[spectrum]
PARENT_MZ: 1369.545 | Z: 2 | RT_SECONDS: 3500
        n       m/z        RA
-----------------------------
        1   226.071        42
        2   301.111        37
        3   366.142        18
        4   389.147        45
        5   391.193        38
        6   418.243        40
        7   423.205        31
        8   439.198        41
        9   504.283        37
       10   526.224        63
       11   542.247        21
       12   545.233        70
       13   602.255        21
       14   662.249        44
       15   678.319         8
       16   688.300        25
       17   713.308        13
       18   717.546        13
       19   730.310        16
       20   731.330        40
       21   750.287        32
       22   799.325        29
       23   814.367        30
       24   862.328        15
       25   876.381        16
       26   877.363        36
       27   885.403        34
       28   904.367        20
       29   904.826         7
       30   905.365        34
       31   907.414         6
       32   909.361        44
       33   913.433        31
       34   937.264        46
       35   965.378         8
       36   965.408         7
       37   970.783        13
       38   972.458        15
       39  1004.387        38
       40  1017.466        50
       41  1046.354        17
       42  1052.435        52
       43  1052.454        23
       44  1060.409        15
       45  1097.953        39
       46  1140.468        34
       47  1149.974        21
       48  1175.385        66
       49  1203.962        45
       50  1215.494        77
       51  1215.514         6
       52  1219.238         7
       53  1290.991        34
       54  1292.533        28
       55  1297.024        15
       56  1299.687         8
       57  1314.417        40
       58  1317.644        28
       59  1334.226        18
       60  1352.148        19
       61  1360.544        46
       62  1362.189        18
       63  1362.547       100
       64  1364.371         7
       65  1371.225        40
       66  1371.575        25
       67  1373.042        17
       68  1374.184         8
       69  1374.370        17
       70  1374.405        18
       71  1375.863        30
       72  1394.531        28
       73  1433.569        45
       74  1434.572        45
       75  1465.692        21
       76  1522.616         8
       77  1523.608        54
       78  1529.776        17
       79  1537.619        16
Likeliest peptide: GVC[Propionamide]VDGQC[Propionamide]IC[Propionamide]DSEYSGDDC[Propionamide]SELR selected as M+1
ID confidence: 80%
Alternative assignments: something unlisted 20%
Observed mass: 2737.075 Da (M+1 peak)
Peak identities: [(389.147, "int. C[Propionamide]VD"), (504.283, "y4"), (545.233, "b5"), (602.255, "b6"), (678.319, "y5"), (730.310, "b7"), (904.367, "b8"), (905.365, "b8+i"), (965.408, "y8"), (1004.387, "y16^2"), (1017.466, "b9"), (1052.435, "y9"), (1203.962, "y20^2"), (1215.494, "y10"), (1290.991, "y21^2"), (1360.544, "p-17^2"), (1522.616, "b13"), (1523.608, "b13+i")]

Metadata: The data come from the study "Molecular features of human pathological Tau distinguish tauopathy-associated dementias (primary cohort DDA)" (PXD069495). Species of origin: Homo sapiens. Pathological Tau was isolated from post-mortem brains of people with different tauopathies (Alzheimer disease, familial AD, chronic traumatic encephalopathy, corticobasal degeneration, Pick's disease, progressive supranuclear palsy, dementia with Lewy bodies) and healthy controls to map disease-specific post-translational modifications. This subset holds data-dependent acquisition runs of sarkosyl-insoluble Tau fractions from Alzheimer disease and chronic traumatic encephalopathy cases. Experimental condition: material: cerebral cortex; clinical group: Alzheimer disease; extract: sarkosyl-insoluble fraction. Digest: trypsin. Acquisition was done on timsTOF Pro.